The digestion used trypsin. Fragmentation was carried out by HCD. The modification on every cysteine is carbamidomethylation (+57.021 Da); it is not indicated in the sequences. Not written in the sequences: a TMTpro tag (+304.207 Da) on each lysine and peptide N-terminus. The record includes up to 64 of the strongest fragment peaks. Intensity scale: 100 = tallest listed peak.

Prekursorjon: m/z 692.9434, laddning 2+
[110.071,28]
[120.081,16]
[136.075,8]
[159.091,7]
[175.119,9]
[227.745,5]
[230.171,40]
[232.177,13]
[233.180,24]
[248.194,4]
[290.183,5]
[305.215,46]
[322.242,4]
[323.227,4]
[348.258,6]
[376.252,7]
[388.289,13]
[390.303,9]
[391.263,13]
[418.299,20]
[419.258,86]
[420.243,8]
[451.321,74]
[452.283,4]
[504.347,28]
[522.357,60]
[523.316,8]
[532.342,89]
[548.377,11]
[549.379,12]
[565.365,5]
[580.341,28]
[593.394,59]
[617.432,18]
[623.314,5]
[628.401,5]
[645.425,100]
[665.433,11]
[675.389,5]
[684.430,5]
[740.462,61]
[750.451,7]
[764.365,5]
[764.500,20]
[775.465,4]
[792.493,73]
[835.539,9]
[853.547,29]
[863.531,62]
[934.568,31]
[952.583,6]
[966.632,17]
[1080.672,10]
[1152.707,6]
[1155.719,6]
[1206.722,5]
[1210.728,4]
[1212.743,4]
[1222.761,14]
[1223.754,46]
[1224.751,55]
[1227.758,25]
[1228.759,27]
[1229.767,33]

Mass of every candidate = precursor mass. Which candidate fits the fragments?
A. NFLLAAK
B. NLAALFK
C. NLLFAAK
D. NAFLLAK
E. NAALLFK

Chosen: C (NLLFAAK). Matched b and y ions stand at 8 for A, 6 for B, 12 for C, 7 for D and 4 for E.

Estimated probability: 99%
Peak annotations:
  645.425 b(3)
  532.342 b(2)
  419.258 b(1)
  451.321 y(1)
  792.493 b(4)
  863.531 b(5)
  740.462 y(4)
  522.357 y(2)
  593.394 y(3)
  305.215 intact tag
  934.568 b(6)
  853.547 y(5)
  504.347 a(2)
  764.500 a(4)
  617.432 a(3)
  966.632 y(6)
  120.081 Imm-F
  391.263 a(1)
  835.539 a(5)
  684.430 parent-NH3 2+
  628.401 b(3)-NH3
  775.465 b(4)-NH3